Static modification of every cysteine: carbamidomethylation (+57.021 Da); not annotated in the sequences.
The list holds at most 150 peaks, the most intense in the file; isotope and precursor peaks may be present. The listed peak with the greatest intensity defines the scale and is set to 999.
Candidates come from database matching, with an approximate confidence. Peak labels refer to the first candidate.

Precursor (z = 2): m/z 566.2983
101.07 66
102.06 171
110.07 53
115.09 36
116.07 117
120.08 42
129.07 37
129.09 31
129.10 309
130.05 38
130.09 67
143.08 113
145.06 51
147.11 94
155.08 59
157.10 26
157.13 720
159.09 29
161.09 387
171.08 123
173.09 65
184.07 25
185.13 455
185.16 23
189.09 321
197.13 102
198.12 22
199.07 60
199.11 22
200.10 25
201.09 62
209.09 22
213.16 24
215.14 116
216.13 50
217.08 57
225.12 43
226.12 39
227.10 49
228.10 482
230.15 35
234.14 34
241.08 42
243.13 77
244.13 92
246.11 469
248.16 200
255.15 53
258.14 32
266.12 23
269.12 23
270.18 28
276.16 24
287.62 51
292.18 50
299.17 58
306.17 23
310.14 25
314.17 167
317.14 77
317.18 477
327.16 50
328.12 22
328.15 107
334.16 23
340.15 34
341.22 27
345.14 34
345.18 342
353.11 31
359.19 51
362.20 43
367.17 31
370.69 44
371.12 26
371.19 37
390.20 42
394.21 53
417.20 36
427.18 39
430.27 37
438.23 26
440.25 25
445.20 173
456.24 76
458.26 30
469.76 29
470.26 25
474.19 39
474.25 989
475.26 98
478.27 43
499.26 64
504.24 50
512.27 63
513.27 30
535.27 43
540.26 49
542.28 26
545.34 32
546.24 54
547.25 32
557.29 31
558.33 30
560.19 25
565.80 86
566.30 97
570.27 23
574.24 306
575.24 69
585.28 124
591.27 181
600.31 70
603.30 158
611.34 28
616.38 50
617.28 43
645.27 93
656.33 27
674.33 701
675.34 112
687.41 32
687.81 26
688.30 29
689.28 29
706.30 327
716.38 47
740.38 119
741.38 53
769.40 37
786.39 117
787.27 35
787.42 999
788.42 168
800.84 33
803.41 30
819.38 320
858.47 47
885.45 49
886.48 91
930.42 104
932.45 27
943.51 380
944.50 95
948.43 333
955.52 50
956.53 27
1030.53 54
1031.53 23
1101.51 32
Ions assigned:
147.11  y(1)
248.16  y(2)
474.25  y(4)
603.30  y(5)
674.33  y(6)
787.42  y(7)
394.21  y(7) 2+
886.48  y(8)
943.51  y(9)
189.09  b(2)
246.11  b(3)
345.18  b(4)
458.26  b(5)
129.10  y(1)-H2O
130.09  y(1)-NH3
230.15  y(2)-H2O
359.19  y(3)-H2O
456.24  y(4)-H2O
585.28  y(5)-H2O
769.40  y(7)-H2O
171.08  b(2)-H2O
228.10  b(3)-H2O
327.16  b(4)-H2O
440.25  b(5)-H2O
161.09  a(2)
317.18  a(4)
430.27  a(5)
557.29  precursor-H2O 2+
145.06  internal SG
157.10  internal GV
157.13  internal IA-CO
173.09  internal AE-CO
185.13  internal IA
185.16  internal VI-CO
199.11  internal EP-CO
201.09  internal AE
209.09  internal EP-H2O
213.16  internal VI
226.12  internal SGV-H2O
227.10  internal EP
244.13  internal SGV
270.18  internal GVI
310.14  internal PET-H2O
314.17  internal IAE
328.15  internal PET
341.22  internal GVIA
427.18  internal AEPE
102.06  imm(E)
475.26  y(4) isotope
675.34  y(6) isotope
788.42  y(7) isotope
944.50  y(9) isotope
Top candidate: TSGVIAEPETK
Probability correct: 99%
Modified residues: none
Share of listed intensity explained: 62%
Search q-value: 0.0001
Protein's organism: Homo sapiens
Order taken from the database: T1-S2, P8-E9

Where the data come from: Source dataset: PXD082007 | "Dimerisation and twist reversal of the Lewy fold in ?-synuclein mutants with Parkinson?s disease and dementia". The sample was sourced from Homo sapiens. Experimental condition: material: brain; extract: sarkosyl-insoluble fraction; method: label-free LC-MS/MS, Q Exactive Plus. Peptides were generated by digestion with trypsin. MS2 fragmentation method: HCD.